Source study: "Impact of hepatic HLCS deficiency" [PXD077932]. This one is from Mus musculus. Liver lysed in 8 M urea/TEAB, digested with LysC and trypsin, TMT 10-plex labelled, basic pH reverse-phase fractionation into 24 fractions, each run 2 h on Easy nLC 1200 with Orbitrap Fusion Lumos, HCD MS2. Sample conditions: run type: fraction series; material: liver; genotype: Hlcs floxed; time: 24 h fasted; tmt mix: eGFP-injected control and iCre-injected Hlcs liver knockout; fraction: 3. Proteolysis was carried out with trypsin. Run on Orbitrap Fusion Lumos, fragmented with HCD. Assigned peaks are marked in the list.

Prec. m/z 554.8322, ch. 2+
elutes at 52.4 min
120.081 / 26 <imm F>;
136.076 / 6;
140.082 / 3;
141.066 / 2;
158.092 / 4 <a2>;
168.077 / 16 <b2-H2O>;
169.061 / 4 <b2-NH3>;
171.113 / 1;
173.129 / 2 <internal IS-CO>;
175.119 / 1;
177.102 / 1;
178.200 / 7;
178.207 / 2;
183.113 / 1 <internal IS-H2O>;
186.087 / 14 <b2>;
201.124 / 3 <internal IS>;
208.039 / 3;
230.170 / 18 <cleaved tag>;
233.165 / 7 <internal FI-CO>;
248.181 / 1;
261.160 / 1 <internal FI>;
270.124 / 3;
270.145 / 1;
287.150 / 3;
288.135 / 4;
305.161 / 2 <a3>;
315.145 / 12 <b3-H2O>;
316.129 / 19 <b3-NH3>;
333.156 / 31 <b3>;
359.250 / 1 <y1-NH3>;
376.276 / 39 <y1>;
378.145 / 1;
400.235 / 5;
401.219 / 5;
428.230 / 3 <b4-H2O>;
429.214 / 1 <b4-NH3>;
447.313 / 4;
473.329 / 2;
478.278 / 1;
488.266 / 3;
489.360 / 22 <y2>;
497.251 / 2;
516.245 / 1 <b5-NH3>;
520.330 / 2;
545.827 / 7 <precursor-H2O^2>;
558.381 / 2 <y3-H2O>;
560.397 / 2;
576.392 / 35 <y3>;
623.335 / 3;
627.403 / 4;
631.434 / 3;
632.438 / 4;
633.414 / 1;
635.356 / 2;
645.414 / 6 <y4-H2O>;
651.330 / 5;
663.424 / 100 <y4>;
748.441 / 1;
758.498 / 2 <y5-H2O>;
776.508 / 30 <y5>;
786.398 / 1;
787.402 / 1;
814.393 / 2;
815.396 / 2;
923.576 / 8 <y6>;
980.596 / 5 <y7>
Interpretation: QGFISSLK[TMT6plex] (prob. 0.99)
Modified residues: a TMT 6/10/11-plex tag on K8 | Monoisotopic mass: 1107.6491 Da | Explained intensity: 81% | Bonds covered: 7 of 7 | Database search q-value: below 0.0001 | Species: Mus musculus | Precursor neutral mass: 1107.650 Da